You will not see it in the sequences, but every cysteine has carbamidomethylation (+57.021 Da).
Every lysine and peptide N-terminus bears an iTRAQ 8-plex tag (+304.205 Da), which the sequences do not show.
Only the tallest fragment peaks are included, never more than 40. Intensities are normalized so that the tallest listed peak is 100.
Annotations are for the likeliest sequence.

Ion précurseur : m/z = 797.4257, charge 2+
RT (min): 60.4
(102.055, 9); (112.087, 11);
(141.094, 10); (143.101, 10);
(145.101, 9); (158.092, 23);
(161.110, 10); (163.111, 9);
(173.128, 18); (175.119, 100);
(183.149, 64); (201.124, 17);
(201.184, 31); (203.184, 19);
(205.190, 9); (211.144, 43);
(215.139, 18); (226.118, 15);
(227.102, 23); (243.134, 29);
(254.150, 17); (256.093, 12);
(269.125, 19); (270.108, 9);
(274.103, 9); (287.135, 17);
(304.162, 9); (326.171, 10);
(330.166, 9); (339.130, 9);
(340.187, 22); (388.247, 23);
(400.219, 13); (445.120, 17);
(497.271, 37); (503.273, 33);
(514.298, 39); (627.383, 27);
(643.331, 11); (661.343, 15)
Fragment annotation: Imm-E (102.055); Imm-R-NH3 (112.087); y(1)-NH3 (158.092); y(1) (175.119); DAS-H2O internal (256.093); DAS internal (274.103); y(2)-NH3 (287.135); y(2) (304.162); SLE internal (330.166); EIP internal (340.187); y(3)-NH3 (400.219); y(4)-NH3 (497.271); b(2)-CH4SO (503.273); y(4) (514.298); y(5) (627.383); b(4)-CH4SO (661.343)
Assignment: M[+15.9949]DASLEIPLER
How sure: good
Modified residues: oxidation on M1; Elemental formula: C61[13C]7H116N17[15N]O23S; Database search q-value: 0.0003; From protein: Integrator complex subunit 13 (Ints13, A0A8I5ZWB2); Neutral mass: 1592.837 Da; Order not fixed by the main ion series: M1-E6, P8-L9

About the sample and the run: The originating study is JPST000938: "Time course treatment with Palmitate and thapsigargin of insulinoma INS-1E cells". The sample was taken from Rattus rattus. Conditions of this sample: material: INS-1E insulinoma cells; strain: INS-1E. Protease: trypsin. Precursors were fragmented using HCD; instrument: LTQ Orbitrap Velos.